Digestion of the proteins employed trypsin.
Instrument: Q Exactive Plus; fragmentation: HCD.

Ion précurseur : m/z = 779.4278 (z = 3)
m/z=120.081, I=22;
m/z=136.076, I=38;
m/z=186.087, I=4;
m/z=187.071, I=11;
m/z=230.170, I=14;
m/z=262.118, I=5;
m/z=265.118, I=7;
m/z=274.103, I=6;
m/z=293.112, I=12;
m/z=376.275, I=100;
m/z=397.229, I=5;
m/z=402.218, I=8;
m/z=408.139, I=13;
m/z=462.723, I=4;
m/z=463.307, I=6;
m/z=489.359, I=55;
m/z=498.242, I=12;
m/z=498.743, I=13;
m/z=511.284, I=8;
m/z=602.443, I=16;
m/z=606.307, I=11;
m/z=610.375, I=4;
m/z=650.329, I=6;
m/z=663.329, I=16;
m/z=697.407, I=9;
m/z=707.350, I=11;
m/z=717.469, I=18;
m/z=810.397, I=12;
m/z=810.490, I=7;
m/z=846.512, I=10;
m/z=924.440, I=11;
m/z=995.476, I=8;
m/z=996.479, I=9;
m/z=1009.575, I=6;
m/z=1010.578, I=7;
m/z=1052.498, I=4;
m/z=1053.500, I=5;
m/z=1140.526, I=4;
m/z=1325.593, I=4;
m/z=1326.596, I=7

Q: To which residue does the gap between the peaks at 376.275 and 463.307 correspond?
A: Observed 87.032, residue mass 87.032, matched to serine (S).

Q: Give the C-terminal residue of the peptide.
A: Lysine (K)

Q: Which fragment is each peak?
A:
376.275: y1 +K[+229.1629]
463.307: y2 +S
610.375: y3 +F
697.407: y4 +S
810.490: y5 +L
397.229: b6^2
511.284: b8^2 +LD
650.329: b10^2 +YD
707.350: b11^2 +N
120.081: immonium F
136.076: immonium Y
230.170: intact tag

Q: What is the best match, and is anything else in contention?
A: [+229.1629]-VNVGHGLDYDNILSFSK[+229.1629]
Estimated probability: 99%
Probably co-isolated: [+229.1629]-GDGFGFNAGSGEYEDLIK[+229.1629] [z=3] - b2 402.218, y2 489.359, y3 602.443, b4 606.307, b5 663.329, y4 717.469, b6 810.397, y5 846.512, b7 924.440, b8 995.476, y6 1009.575, b9 1052.498, b12 1325.593